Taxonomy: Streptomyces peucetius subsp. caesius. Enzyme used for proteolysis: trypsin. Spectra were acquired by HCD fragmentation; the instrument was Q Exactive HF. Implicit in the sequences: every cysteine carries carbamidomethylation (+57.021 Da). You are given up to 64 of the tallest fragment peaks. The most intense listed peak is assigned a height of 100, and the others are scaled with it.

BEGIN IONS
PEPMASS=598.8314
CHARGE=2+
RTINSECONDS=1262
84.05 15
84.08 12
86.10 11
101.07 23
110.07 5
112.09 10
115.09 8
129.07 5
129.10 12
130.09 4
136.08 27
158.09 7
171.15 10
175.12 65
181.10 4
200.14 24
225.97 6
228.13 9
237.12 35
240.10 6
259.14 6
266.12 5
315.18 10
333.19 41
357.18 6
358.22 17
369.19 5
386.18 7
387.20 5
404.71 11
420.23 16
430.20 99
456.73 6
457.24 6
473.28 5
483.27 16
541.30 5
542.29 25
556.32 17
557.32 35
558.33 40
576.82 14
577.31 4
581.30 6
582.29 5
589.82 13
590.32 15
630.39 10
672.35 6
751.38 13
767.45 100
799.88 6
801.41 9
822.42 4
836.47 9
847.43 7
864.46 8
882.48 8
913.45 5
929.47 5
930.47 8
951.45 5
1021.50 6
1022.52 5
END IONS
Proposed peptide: TGRN[+0.9840]HGLAITR (confidence 99%)
Chemical formula: C49H85N19O16
Monoisotopic mass: 1195.6422 Da
Intensity explained: 40%
Bonds covered: 6 of 10
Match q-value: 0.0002
Stretches of unproven order: T1-R3, G6-L7, I9-T10
Fragment assignments: imm L/I (86.10); imm H (110.07); imm R-NH3 (112.09); y1-NH3 (158.09); y1 (175.12); y2-NH3 (259.14); b3 (315.18); b7++ (369.19); b8++ (404.71); b4 (430.20); parent-H2O++ (589.82); parent-H2O++ isotope (590.32); y6 (630.39); y7 (767.45); y8-H2O (864.46); y8 (882.48)